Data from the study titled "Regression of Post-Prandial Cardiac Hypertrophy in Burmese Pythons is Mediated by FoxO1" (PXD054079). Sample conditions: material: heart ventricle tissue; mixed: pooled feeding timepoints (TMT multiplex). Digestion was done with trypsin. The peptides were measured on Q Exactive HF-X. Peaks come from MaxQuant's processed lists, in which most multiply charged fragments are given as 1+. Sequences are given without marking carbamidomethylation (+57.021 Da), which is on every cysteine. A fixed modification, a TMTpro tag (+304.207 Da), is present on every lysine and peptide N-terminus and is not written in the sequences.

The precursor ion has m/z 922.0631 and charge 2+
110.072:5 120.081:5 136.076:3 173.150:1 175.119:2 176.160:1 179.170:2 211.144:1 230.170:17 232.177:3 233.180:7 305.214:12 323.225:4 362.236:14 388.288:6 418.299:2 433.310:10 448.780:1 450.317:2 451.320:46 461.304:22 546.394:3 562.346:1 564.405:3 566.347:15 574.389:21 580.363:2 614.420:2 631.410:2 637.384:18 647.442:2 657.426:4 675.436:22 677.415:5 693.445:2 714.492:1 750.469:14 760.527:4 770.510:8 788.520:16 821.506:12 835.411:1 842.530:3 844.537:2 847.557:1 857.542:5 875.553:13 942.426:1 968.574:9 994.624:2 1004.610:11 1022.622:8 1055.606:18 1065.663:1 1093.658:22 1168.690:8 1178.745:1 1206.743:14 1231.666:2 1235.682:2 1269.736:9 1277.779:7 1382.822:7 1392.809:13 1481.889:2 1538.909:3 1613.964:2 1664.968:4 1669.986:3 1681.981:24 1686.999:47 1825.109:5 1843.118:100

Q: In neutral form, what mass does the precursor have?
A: 1842.112 Da, i.e. (m/z − 1.00728) × 2.

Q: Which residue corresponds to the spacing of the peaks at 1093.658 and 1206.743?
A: The residue matching the gap of 113.085 is leucine or isoleucine (L/I), residue mass 113.084.

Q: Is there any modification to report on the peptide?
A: No, none to report.

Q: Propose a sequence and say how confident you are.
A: GVLTLSFALADK (very high)

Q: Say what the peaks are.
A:
- y1, 451.32
- y2, 566.35
- y3, 637.38
- y4, 750.47
- y5, 821.51
- y6, 968.57
- y7, 1055.61
- y8, 1168.69
- y9, 1269.74
- y10, 1382.82
- y11, 1481.89
- b1, 362.24
- b2, 461.30
- b3, 574.39
- b4, 675.44
- b5, 788.52
- b6, 875.55
- b7, 1022.62
- b8, 1093.66
- b9, 1206.74
- b10, 1277.78
- b11, 1392.81
- b4-18, 657.43
- b5-18, 770.51
- b6-18, 857.54
- b7-18, 1004.61
- a2, 433.31
- a3, 546.39
- a4, 647.44
- a5, 760.53
- a6, 847.56
- a7, 994.62
- a8, 1065.66
- a9, 1178.75
- prec, 1843.12
- imm. F, 120.08
- intact tag, 305.21

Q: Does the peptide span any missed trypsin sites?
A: None were missed.

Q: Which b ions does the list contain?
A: b1, b2, b3, b4, b5, b6, b7, b8, b9, b10 and b11.

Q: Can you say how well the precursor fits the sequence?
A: The calculated m/z equals 922.0629; accordingly, the error equals +0.3 ppm.